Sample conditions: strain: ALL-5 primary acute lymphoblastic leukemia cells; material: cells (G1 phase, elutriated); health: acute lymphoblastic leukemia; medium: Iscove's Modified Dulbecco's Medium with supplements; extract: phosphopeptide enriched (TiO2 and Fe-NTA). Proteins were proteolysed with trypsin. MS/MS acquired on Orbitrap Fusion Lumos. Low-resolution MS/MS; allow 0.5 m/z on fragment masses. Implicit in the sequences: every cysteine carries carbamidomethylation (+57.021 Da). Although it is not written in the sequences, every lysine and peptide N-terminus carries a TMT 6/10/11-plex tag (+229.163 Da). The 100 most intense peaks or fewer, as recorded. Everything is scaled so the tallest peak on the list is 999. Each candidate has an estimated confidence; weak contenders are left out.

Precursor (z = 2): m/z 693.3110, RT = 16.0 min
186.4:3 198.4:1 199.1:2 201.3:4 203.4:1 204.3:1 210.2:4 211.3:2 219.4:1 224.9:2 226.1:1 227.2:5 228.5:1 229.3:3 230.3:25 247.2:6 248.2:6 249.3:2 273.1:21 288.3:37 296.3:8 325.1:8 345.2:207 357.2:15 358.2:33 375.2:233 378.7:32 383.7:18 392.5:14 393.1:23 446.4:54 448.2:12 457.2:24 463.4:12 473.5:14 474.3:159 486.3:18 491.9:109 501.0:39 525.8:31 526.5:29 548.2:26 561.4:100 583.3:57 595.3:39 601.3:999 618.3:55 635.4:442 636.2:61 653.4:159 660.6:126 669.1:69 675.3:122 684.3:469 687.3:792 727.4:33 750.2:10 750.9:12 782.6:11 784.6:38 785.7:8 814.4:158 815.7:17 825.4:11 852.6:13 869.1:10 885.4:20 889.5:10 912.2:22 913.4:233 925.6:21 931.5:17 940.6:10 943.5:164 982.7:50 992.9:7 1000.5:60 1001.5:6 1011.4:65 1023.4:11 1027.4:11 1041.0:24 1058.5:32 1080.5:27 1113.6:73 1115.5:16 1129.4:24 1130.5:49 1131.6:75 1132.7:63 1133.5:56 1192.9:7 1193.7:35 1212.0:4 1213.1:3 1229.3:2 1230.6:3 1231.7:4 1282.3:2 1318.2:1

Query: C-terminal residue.
Arginine, i.e. R.

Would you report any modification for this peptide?
Yep: phosphorylation on S5.

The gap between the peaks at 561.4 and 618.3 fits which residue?
Gap of 56.9 observed, consistent with residue mass 57.0 for glycine (G).

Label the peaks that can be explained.
288.3 [y2], 345.2 [b1], 358.2 [y3-NH3], 375.2 [y3], 446.4 [a2], 474.3 [b2], 561.4 [b3], 583.3 [y5-H2O], 601.3 [y5], 618.3 [b4], 684.3 [prec-H2O++], 687.3 [b5-H3PO4], 727.4 [y7-H3PO4], 814.4 [y8-H3PO4], 913.4 [b7-H3PO4], 943.5 [y9-H3PO4], 1000.5 [b8-H3PO4], 1001.5 [b8-H3PO4 M+1], 1011.4 [b7], 1080.5 [b8-H2O], 1113.6 [b9-H3PO4]

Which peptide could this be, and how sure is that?
DESGS[Phospho]PESIR (0.99)

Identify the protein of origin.
Ribosomal protein S6 kinase alpha-2 (RPS6KA2, Q15349), residues 542 to 551.

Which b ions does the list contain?
b1, b2, b3, b4 and b7.